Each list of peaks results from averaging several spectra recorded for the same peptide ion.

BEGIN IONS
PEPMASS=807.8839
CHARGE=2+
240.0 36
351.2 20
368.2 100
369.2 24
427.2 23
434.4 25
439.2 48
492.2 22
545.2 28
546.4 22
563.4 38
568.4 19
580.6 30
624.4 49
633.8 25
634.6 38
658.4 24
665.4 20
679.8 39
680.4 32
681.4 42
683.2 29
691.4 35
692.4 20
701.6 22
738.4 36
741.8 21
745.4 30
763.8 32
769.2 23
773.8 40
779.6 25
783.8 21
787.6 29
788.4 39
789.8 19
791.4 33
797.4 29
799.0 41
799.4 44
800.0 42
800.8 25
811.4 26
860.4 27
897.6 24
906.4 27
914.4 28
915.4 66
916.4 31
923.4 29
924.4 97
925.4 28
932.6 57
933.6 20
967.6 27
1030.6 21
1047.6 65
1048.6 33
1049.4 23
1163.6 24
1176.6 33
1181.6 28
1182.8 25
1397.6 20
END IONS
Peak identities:
y4	434.4
y5	563.4
y6	691.4
y8	932.6
y9	1047.6
y10	1176.6
y11++	624.4
b2	240.0
b3	368.2
b4	439.2
b5	568.4
b6	683.2
b7	811.4
b8	924.4
b10	1181.6
b12	1397.6
y5-H2O	545.2
y9-NH3	1030.6
b3-NH3	351.2
b6-H2O	665.4
b8-H2O	906.4
b10-H2O	1163.6
precursor-H2O++	799.0
b3 13C	369.2
y6 13C	692.4
b8 13C	925.4
y8 13C	933.6
y9 13C	1048.6
Call: Q[-17.0265]QQAEDQLKESEAK
ID confidence: 0.99
Modified residues: cyclisation to pyroglutamate on Q1; Chemical formula: C66H107N19O28; Monoisotopic mass: 1613.7533 Da; Bonds covered: 10 of 13

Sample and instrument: Species sampled: Danio rerio. The experiment used CID for fragmentation. Low-resolution MS/MS; allow 0.5 m/z on fragment masses.